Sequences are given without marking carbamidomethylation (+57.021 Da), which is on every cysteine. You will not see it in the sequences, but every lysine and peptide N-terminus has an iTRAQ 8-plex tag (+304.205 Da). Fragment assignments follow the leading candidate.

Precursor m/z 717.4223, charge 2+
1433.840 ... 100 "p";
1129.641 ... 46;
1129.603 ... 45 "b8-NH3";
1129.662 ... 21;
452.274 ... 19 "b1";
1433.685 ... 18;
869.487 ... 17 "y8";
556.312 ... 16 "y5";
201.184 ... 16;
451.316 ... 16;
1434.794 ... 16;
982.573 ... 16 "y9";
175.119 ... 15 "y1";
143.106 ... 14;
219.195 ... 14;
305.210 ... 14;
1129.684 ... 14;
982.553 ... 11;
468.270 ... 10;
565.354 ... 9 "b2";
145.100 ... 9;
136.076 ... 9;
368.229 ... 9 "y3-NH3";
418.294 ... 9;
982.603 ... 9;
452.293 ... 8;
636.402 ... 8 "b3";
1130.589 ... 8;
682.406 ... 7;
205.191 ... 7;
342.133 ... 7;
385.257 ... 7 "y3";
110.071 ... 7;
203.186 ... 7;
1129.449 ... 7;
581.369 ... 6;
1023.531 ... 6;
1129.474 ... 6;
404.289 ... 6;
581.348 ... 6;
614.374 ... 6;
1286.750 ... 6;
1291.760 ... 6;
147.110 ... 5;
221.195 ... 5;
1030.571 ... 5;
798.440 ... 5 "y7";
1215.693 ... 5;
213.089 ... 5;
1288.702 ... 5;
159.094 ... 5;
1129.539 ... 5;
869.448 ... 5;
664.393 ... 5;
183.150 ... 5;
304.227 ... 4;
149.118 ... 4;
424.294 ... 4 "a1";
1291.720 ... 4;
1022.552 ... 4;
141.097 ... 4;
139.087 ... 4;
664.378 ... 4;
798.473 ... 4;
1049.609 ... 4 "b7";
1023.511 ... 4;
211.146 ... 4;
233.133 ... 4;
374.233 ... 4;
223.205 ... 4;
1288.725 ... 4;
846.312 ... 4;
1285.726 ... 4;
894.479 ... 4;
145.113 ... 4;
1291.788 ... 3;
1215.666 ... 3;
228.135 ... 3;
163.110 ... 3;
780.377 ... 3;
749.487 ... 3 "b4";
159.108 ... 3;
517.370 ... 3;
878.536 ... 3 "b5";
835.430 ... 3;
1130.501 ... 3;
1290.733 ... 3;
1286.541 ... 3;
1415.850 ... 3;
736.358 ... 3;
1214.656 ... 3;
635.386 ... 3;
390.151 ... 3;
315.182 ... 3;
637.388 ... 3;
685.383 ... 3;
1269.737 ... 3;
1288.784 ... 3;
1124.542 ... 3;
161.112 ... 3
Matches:
* FLALEGNPLR (prob. 99%)
PTMs: only the fixed ones | Formula: C59[13C]7H108N17[15N]O17 | Theoretical neutral mass: 1432.8345 Da | Intensity explained: 34% | Species: Felis catus | Measured neutral mass: 1432.830 Da

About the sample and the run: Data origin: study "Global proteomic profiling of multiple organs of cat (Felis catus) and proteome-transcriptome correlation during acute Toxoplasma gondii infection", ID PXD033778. organism=Felis catus. Sample details: time: 7 days post-infection. Enzyme: trypsin. Recorded on TripleTOF 5600.